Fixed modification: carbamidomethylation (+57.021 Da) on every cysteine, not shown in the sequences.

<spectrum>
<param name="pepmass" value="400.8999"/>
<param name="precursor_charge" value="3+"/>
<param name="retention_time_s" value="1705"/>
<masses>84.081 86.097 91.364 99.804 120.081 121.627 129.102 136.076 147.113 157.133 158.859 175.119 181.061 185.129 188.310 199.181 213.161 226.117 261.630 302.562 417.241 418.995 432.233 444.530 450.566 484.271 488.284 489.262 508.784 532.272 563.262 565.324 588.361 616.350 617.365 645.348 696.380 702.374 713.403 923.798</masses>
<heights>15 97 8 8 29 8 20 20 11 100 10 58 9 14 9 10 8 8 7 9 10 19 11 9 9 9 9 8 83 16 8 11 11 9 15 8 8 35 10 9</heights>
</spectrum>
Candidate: AIFRQPALER
Conf.: 99%
Calculated mass: 1199.6775 Da
Explained intensity: 61%
Bonds covered: 6 of 9
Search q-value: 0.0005
Species: Aspergillus brasiliensis
Neutral mass: 1199.678 Da
Order not fixed by the main ion series: F3-Q5, L8-E9
Marked peaks: y1 175.119; y3 417.241; y4 488.284; y8²⁺ 508.784; y9²⁺ 565.324; b2 185.129; b5 616.350; b6 713.403; b6-NH3 696.380; a2 157.133; a5 588.361; QP internal 226.117; FRQ internal 432.233; imm(L/I) 86.097; imm(F) 120.081

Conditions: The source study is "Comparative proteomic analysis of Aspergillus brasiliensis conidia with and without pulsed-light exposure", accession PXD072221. The sample was prepared from Aspergillus brasiliensis CBS 101740. Sample conditions: strain: CBS 101740; material: conidia; treatment: pulsed light; dose: 1.24 J/cm2. For digestion, trypsin was used. Instrument for these spectra: Q Exactive HF.